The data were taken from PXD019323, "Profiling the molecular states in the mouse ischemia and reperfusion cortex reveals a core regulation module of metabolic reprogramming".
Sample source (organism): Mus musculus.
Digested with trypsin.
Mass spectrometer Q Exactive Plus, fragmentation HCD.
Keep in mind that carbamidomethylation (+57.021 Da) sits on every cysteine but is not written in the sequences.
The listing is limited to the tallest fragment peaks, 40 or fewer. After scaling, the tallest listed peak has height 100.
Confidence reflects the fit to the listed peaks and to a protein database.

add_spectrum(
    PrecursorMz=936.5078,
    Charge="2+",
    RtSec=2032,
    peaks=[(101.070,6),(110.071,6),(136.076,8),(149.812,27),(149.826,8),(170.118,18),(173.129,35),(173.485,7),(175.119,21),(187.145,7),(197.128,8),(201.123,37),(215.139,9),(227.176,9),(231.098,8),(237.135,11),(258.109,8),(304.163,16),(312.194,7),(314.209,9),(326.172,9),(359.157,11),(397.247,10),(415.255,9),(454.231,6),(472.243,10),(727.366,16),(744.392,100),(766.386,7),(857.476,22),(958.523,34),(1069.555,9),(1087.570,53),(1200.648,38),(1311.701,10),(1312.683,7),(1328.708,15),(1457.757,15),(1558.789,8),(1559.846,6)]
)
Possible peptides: {"SILTEQLETIPK(+86.04)EER": 0.90}
PTMs: hydroxyisobutyrylation on K12
Chemical formula: C81H138N20O30
Monoisotopic mass: 1870.9888 Da
Error: +6.6 ppm
Bonds covered: 11 of 14
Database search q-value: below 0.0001
Protein: Microtubule-associated protein 2 (Map2, P20357)
Position in protein: 1403-1417
Organism: Mus musculus
Measured neutral mass: 1871.001 Da
Residues the ladder does not order: S1-I2, P11-E13
Assignments: 101.070 is Q immonium, 173.129 is a2, 175.119 is y1, 187.145 is internal LT-CO, 197.128 is internal LT-H2O, 201.123 is b2, 215.139 is internal LT, 227.176 is internal IL, 231.098 is internal TE, 258.109 is internal EQ, 304.163 is y2, 312.194 is internal PK(+86.04), 314.209 is b3, 359.157 is internal TEQ, 397.247 is b4-H2O, 415.255 is b4, 472.243 is internal LTEQ, 727.366 is y5-NH3, 744.392 is y5, 857.476 is y6, 958.523 is y7, 1069.555 is y8-H2O, 1087.570 is y8, 1200.648 is y9, 1328.708 is y10, 1457.757 is y11, 1558.789 is y12